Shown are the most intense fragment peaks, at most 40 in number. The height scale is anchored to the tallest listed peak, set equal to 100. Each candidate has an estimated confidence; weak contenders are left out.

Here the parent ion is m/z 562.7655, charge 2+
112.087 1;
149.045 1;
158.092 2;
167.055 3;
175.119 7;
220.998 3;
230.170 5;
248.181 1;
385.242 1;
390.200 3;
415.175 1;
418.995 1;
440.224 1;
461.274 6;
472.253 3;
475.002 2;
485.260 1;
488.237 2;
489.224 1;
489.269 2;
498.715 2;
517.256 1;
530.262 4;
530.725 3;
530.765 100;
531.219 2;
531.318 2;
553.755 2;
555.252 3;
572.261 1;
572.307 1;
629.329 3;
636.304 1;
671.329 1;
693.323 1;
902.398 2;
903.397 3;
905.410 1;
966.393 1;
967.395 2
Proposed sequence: [TMT6plex]-C[Carbamidomethyl]VM[Oxidation]GPC[Carbamidomethyl]R
Est. probability: 0.90
Modified residues: a TMT 6/10/11-plex tag on the N-terminus, carbamidomethylation on C1, oxidation on M3 and carbamidomethylation on C6 | Molecular formula: C41[13C]4H78N13[15N]O13S3 | Precursor error: +2.2 ppm | Share of listed intensity explained: 75% | Bonds covered: 5 of 6 | Source protein: Carbon monoxide dehydrogenase (cooS, A0ABX6NDV2) | Protein positions: 55-61 | Taxon: Oceanidesulfovibrio marinus
Fragment assignments:
imm. R-NH3 112.09
y1-NH3 158.09
y1 175.12
cleaved tag 230.17
b1 390.20
y3-NH3 415.18
a2 461.27
y4 489.22
b2 489.27
p-CH4SO++ 530.77
p-H2O++ 553.76
y5-CH4SO 572.26
b3-CH4SO 572.31
b4-CH4SO 629.33
b3 636.30
y6-CH4SO 671.33
b4 693.32

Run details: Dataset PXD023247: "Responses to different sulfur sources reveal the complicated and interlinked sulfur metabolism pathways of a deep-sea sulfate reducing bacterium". The sample is from Oceanidesulfovibrio marinus. Recorded for this sample: run type: fraction series; strain: CS1; material: cells. Proteins were subjected to digestion with trypsin. Instrument used: Q Exactive Plus. Fragmentation used: HCD.